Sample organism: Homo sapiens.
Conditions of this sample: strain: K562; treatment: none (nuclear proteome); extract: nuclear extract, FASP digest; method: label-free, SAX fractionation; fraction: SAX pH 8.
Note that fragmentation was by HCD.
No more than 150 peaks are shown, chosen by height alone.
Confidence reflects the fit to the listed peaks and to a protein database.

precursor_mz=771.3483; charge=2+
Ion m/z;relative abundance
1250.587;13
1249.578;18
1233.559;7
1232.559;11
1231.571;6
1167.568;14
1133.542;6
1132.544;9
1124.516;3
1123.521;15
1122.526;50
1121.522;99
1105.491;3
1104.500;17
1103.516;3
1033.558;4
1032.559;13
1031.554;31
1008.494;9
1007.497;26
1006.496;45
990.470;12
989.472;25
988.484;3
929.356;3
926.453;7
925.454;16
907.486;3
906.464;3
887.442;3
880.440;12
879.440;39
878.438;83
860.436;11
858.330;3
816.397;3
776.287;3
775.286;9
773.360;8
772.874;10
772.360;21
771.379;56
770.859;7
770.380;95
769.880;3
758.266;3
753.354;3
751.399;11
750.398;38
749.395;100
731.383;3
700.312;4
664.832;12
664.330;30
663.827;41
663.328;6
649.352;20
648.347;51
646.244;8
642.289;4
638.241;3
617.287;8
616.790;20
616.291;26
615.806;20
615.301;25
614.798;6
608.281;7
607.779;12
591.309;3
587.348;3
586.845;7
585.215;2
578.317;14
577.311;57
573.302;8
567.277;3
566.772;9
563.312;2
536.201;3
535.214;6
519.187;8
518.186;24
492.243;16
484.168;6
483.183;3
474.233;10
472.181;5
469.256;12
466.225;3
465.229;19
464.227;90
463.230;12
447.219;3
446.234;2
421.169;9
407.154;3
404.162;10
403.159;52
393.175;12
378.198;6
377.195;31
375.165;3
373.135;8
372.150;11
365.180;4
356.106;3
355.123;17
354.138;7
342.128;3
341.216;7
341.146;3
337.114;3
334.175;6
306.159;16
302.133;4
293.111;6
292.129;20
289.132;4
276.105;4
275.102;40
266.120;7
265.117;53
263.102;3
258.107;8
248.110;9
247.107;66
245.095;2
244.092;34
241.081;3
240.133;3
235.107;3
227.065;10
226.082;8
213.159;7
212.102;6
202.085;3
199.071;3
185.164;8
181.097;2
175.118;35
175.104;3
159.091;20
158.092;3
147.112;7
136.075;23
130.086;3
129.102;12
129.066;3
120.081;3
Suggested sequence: EYQDQETALSAMR (secure)
Modifications: none; Molecular formula: C63H100N18O25S; Precursor mass error: -0.5 ppm; Order not fixed by the main ion series: E1-Y2
Assigned peaks: 749.395 is y7; 1121.522 is y10; 464.227 is y4; 878.438 is y8; 577.311 is y5; 265.117 is a2; 403.159 is b3-H2O; 648.347 is y6; 1122.526 is y10 13C; 1006.496 is y9; 275.102 is b2-H2O; 879.440 is y8 13C; 750.398 is y7 13C; 175.118 is y1; 244.092 is int(QD); 377.195 is y3; 1007.497 is y9 13C; 616.291 is y11-H2O++; 989.472 is y9-NH3; 518.186 is b4-H2O; 136.075 is immonium Y; 292.129 is int(YQ); 616.790 is y11-H2O++ 13C; 649.352 is y6 13C; 465.229 is y4 13C; 1249.578 is y11; 1104.500 is y10-NH3; 355.123 is int(DQE-H2O); 306.159 is y2; 1123.521 is y10 13C2; 578.317 is y5 13C; 1250.587 is y11 13C; 880.440 is y8 13C2; 393.175 is a3; 990.470 is y9-NH3 13C; 1232.559 is y11-NH3; 751.399 is y7 13C2; 372.150 is int(QDQ); 404.162 is b3-H2O 13C; 775.286 is b6-H2O; 1008.494 is y9 13C2; 421.169 is b3; 519.187 is b4-H2O 13C; 646.244 is b5-H2O; 617.287 is y11-H2O++ 13C2; 258.107 is int(QE); 373.135 is int(DQE); 266.120 is a2 13C; 1233.559 is y11-NH3 13C; 378.198 is y3 13C; 293.111 is b2; 535.214 is int(YQDQ); 1231.571 is y11-H2O; 276.105 is b2-H2O 13C; 302.133 is int(ETA); 289.132 is y2-NH3; 536.201 is b4; 1103.516 is y10-H2O; 158.092 is y1-NH3; 776.287 is b6-H2O 13C; 407.154 is int(YQD); 988.484 is y9-H2O; 1124.516 is y10 13C3; 731.383 is y7-H2O; 245.095 is int(QD) 13C